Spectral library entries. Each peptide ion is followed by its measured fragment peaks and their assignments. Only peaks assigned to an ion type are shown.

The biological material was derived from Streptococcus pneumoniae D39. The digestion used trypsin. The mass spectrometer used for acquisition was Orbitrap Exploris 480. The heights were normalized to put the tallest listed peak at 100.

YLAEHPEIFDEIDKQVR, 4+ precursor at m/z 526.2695
175.119,19 y1
199.108,12 PE-28 internal
227.103,37 PE internal
235.119,8 HP internal
249.096,6 EH-18 internal
249.160,82 a2
257.162,6 y2-17
265.675,10 y4^2+
267.108,15 EH internal
274.187,7 y2
277.156,12 b2
320.136,19 AEH-18 internal
323.189,7 y5^2+
338.146,29 AEH internal
340.188,16 PEI internal
379.731,11 y6^2+
402.247,23 y3
435.247,11 y7-18^2+
444.252,12 y7^2+
451.231,11 LAEH internal
496.928,12 y12^3+
501.762,6 y8^2+
530.341,32 y4
542.613,20 y13^3+
542.947,26 y13^3+ isotope
575.299,16 y9^2+
609.307,28 y15^3+
609.642,35 y15^3+ isotope
631.842,23 y10^2+
645.369,74 y5
647.003,13 y16^3+
647.337,23 y16^3+ isotope
696.362,14 y11^2+
735.885,7 y12-18^2+
744.888,100 y12^2+
758.453,21 y6
813.421,9 y13^2+
887.497,20 y7
1002.522,30 y8
1149.594,32 y9
1262.668,14 y10
How sure: 0.99

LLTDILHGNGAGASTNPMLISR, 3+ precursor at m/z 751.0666
198.087,6 TN-18 internal
199.181,50 a2
216.098,13 TN internal
227.176,24 b2
262.153,14 y2
330.167,6 LTD internal
358.711,17 y6^2+
375.236,11 y3
488.320,19 y4
619.363,13 y5
716.412,100 y6
791.888,11 y16^2+
808.400,8 b17-17^2+
813.433,6 y7-17
830.452,25 y7
848.431,8 y17^2+
931.501,17 y8
1004.496,8 y20-17^2+
1013.012,9 y20^2+
1013.519,16 y20^2+ isotope
1018.536,30 y9
1105.599,15 b11
1146.603,20 y11
1162.616,15 b12
1233.658,9 b13
1234.655,11 b13 isotope
1445.720,16 y15
How sure: 0.99

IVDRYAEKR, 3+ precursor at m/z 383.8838
175.120,14 y1
185.166,13 a2
213.159,2 b2
303.213,19 y2
411.731,20 y6^2+
432.257,3 y3
460.734,4 y7-17^2+
469.246,50 y7^2+
509.777,3 y8-18^2+
510.266,11 y8-17^2+
518.780,100 y8^2+
666.358,6 y5
How sure: 0.99

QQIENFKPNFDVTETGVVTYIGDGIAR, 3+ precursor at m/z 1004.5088
239.114,7 b2-18
240.097,9 b2-17
257.123,16 b2
353.180,7 b3-17
370.211,7 b3
416.261,50 y4
474.198,18 PNFD internal
531.296,11 y5
573.268,16 PNFDV internal
588.311,49 y6
672.822,8 b11-17^2+
701.387,52 y7
742.355,10 b6-18
743.339,29 b6-17
864.450,41 y8
870.449,10 b7-18
887.412,11 b15-18^2+
888.440,8 b7
915.919,9 b16-18^2+
965.504,100 y9
1064.570,92 y10
1163.643,18 y11
1220.668,53 y12
1321.710,42 y13
1344.598,14 b11-17
1361.645,8 b11
1450.765,15 y14
1551.795,24 y15
2124.064,9 y20
How sure: 0.99

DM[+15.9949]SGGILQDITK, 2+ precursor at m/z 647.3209
147.113,27 y1
199.071,21 b2-64
228.134,10 GGI internal
248.161,43 y2
263.069,64 b2
315.166,8 SGGI internal
357.178,23 LQD internal
361.245,18 y3
464.143,10 b5
476.273,44 y4
604.333,38 y5
615.324,13 precursor-64^2+
717.415,75 y6
830.495,20 y7
887.518,30 y8
944.542,58 y9
1013.565,9 y10-18
1031.571,100 y10
How sure: 0.99

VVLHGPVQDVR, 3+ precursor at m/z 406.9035
171.149,55 a2
175.119,20 y1
195.088,11 HG internal
199.143,13 b2
223.155,12 LH-28 internal
251.150,33 LH internal
274.187,100 y2
308.172,8 LHG internal
350.219,13 VLH internal
389.215,17 y3
440.213,6 PVQD internal
449.287,5 b4
454.241,49 y8^2+
500.247,9 y4-17
506.307,11 b5
510.785,10 y9^2+
517.270,22 y4
560.320,8 y10^2+
616.344,9 y5
702.438,5 b7
713.394,27 y6
753.393,8 y7-17
770.415,99 y7
907.478,7 y8
How sure: 0.99